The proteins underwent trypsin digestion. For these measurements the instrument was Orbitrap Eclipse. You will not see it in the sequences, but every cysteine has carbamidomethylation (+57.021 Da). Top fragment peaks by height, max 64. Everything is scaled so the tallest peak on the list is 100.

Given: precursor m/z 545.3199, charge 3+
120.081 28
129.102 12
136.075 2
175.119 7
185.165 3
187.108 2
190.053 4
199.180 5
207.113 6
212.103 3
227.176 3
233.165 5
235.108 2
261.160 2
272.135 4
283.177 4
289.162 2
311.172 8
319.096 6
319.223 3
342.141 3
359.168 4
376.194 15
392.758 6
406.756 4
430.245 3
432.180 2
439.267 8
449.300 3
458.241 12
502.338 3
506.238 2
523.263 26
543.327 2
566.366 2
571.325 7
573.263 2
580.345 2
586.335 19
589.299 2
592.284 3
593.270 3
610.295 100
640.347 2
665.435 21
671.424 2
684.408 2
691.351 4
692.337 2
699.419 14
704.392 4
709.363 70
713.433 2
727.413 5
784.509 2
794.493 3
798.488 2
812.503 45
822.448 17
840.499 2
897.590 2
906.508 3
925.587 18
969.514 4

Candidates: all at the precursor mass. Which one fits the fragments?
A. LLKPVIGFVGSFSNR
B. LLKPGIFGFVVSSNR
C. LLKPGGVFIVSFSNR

Select C (LLKPGGVFIVSFSNR).

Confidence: near certain
Marked peaks:
- imm F, 120.081
- y1, 175.119
- int(VS), 187.108
- a2, 199.180
- int(SF-CO), 207.113
- int(PGG), 212.103
- b2, 227.176
- int(FI-CO), 233.165
- int(SF), 235.108
- int(FI), 261.160
- y2-NH3, 272.135
- int(KPG), 283.177
- y2, 289.162
- int(PGGV), 311.172
- y3-NH3, 359.168
- y3, 376.194
- b8++, 406.756
- int(PGGVF), 458.241
- y4-NH3, 506.238
- y4, 523.263
- b6, 566.366
- int(PGGVFI), 571.325
- y5-H2O, 592.284
- y5-NH3, 593.270
- y5, 610.295
- y12++, 640.347
- b7, 665.435
- y6-H2O, 691.351
- y6-NH3, 692.337
- y13++, 704.392
- y6, 709.363
- a8, 784.509
- b8-H2O, 794.493
- b8, 812.503
- y7, 822.448
- a9, 897.590
- b9, 925.587
- y8, 969.514